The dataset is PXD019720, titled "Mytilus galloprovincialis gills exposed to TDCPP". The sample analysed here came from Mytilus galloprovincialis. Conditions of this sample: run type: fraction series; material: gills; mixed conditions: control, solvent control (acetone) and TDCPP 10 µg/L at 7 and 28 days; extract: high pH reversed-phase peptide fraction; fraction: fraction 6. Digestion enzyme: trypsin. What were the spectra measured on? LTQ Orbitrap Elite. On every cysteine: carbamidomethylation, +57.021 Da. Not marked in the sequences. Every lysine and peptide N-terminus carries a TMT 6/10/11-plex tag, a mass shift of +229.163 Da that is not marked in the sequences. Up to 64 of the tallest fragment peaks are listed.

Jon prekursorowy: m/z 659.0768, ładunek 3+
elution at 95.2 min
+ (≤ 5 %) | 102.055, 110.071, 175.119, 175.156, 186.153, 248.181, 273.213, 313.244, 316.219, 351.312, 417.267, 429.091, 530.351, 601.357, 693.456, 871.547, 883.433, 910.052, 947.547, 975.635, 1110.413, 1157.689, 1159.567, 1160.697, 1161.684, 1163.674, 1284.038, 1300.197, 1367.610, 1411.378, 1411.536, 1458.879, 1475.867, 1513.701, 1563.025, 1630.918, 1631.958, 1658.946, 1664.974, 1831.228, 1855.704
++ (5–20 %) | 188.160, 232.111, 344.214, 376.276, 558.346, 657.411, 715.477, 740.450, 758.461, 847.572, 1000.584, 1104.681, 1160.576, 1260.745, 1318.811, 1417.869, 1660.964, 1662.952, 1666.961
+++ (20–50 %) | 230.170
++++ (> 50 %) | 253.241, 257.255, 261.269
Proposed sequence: NTIVTLEQNKK (0.99)
Mods: only the fixed ones
Chemical formula: C79[13C]12H158N19[15N]3O25
Matched intensity: 30%
Bonds covered: 8 of 10
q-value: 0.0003
From protein: Enoyl-CoA delta isomerase 1, mitochondrial (MGAL_10B027626, A0A8B6DKX6)
Taxon: Mytilus galloprovincialis
Residues whose order the peaks leave open: T2-I3, N9-K10
Interpreted peaks: 230.170 cleaved tag, 558.346 b3+, 758.461 b5+, 1000.584 b7+, 1318.811 y7+, 376.276 y1+, 657.411 b4+, 847.572 y3+, 1417.869 y8+, 344.214 b1+, 740.450 b5-H2O+, 1104.681 y5+, 417.267 a2+, 871.547 b6+, 316.219 a1+, 975.635 y4+, 530.351 a3+, 102.055 immonium E